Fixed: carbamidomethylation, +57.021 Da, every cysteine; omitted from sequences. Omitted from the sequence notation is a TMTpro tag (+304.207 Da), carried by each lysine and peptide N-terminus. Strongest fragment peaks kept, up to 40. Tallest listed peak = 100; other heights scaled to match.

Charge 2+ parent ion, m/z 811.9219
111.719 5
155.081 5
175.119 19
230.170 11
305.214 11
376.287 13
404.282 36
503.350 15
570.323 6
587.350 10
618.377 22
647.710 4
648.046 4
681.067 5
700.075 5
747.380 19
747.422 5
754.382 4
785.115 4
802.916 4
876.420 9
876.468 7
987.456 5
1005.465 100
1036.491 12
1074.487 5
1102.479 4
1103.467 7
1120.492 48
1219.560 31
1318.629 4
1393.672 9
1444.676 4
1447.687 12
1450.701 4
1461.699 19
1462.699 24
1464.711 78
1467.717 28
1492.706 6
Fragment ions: 1005.465 -> y8, 1120.492 -> y9, 404.282 -> b1, 1219.560 -> y10, 618.377 -> b3, 747.380 -> y6, 175.119 -> y1, 503.350 -> b2, 376.287 -> a1, 1036.491 -> b6, 305.214 -> whole tag, 587.350 -> y5, 876.420 -> y7, 1103.467 -> y9-NH3, 876.468 -> b5, 570.323 -> y5-NH3, 987.456 -> y8-H2O, 747.422 -> b4, 802.916 -> prec-H2O++, 1102.479 -> y9-H2O
Putative peptide: VVN[+0.9840]EECPTITR [confident, 99%]
Modifications: deamidation on N3 | Calculated monoisotopic mass: 1621.8306 Da | Matched intensity: 61% | Neutral mass: 1621.829 Da

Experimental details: The sample was obtained from Homo sapiens. The sample was digested using trypsin. Tandem mass spectra were obtained on Orbitrap Exploris 480 by means of HCD fragmentation.